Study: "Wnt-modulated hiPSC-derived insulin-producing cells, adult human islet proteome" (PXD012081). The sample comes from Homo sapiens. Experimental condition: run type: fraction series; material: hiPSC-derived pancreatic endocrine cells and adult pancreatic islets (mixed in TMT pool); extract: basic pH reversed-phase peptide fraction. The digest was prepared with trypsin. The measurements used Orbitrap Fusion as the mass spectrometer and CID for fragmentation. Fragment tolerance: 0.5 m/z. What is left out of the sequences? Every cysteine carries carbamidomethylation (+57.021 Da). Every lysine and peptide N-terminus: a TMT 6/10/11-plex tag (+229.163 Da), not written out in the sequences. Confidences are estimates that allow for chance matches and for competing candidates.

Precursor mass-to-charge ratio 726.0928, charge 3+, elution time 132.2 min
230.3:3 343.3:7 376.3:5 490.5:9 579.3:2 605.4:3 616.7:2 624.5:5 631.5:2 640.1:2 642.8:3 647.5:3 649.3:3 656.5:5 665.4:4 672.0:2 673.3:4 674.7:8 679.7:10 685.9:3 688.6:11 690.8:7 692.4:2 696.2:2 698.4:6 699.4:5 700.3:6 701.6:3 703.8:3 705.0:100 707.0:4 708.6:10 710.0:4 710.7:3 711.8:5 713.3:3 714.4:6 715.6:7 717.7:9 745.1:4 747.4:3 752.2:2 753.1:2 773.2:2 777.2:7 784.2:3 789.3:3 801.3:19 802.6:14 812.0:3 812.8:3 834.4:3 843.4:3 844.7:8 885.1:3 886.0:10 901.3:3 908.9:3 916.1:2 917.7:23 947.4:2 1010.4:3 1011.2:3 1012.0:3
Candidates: {"LPIAPLIM(ox)GSHPVDNK": 0.98}
Calculated mass: 2175.2491 Da
Explained intensity: 22%
Backbone bonds with an ion: 7 of 15
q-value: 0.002
Protein: Mediator of RNA polymerase II transcription subunit 1 (MED1, Q15648)
Position in protein: 268-283
Stretches of unproven order: P2-A4, P5-L6, I7-H11, P12-V13
Ions assigned: 376.3 y1 | 490.5 y2 | 605.4 y3 | 801.3 y5 | 672.0 y10++ | 917.7 y15++ | 343.3 b1 | 624.5 b4 | 688.6 b11++ | 679.7 b11-H2O++